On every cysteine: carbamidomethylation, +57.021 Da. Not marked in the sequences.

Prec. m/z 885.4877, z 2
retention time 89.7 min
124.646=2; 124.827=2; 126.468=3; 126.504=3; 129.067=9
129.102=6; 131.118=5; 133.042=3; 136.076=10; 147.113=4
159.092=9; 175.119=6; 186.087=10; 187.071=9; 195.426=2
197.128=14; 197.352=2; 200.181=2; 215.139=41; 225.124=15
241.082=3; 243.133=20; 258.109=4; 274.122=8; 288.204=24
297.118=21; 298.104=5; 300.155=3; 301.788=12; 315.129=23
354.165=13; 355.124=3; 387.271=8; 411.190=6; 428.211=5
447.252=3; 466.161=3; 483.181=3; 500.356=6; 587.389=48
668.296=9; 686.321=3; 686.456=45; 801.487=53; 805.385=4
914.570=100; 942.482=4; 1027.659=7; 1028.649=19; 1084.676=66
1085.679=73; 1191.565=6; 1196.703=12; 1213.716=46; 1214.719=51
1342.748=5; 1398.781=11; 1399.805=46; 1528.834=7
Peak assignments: {"GQ internal": 186.087, "EG internal": 187.071, "a2": 215.139, "b2-H2O": 225.124, "b2": 243.133, "QE internal": 258.109, "y2": 288.204, "EGQ-H2O internal": 297.118, "LEG internal": 300.155, "EGQ internal": 315.129, "b3-H2O": 354.165, "y3": 387.271, "b4-H2O": 411.190, "y4": 500.356, "y5": 587.389, "b6-H2O": 668.296, "y6": 686.456, "y7": 801.487, "y8": 914.570, "y9": 1027.659, "y10": 1084.676, "y10 13C": 1085.679, "y11": 1213.716, "y11 13C": 1214.719}
Proposed sequence: ELEGQEGILDVSLVRL
Reliability: confident, 99%
Close rivals: -
Molecular formula: C77H132N20O27 | Monoisotopic mass: 1768.9571 Da | Precursor error: +2.1 ppm | Explained intensity: 74% | From protein: D-3-phosphoglycerate dehydrogenase (SMACR_03452, A0A8S8ZXM4) | Taxon: Sordaria macrospora | Measured neutral mass: 1768.961 Da | Order not fixed by the main ion series: E1-L2, E3-Q5, R15-L16

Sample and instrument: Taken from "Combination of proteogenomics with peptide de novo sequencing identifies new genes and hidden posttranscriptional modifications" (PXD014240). This one is from Sordaria macrospora. Proteolysis: trypsin.